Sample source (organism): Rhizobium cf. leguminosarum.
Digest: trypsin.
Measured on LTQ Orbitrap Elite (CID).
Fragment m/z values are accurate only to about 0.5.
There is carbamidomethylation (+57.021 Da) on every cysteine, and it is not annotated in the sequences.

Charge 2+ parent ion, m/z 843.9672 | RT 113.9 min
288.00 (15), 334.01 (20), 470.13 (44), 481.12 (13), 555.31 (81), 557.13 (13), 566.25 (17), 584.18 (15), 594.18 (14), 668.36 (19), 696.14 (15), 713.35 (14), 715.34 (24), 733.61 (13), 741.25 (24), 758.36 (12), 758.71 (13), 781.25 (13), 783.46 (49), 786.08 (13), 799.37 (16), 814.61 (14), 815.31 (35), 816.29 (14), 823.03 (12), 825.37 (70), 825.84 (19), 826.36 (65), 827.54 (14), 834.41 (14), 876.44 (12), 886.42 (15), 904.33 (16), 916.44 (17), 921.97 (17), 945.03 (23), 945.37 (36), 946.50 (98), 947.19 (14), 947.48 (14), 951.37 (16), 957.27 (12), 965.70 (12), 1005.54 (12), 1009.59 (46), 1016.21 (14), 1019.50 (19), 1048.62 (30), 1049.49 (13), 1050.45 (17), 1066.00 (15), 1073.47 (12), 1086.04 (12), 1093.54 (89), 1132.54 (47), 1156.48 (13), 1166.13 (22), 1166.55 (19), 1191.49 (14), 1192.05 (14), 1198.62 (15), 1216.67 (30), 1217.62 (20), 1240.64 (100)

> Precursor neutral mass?
1685.920 Da, calculated as (m/z − 1.00728) × 2.

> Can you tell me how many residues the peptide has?
Peptide length = 14 residues.

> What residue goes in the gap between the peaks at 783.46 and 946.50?
The step is 163.04; tyrosine (Y) has residue mass 163.06 and matches it.

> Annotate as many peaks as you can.
555.31 is y5, 668.36 is y6 +L, 783.46 is y7 +D, 946.50 is y8 +Y, 1093.54 is y9 +F, 1240.64 is y10 +F, 334.01 is b3 +LGY, 594.18 is b5 +IF, 741.25 is b6 +F, 904.33 is b7 +Y, 1019.50 is b8 +D, 1132.54 is b9 +L, 886.42 is b7-H2O, 566.25 is a5, 713.35 is a6, 876.44 is a7

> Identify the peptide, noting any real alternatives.
LGYIFFYDLPAVLR (99%)

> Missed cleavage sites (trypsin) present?
Missed cleavages: none.

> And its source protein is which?
Phosphatidylglycerol--prolipoprotein diacylglyceryl transferase (lgt, B5ZY45, Rhizobium leguminosarum), residues 85 to 98 (shared; other genes: 1).

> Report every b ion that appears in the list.
b3, b5, b6, b7, b8 and b9.

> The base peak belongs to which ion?
What appears at m/z 1240.64 is y10, namely the last 10 residues (FFYDLPAVLR), charge 1+.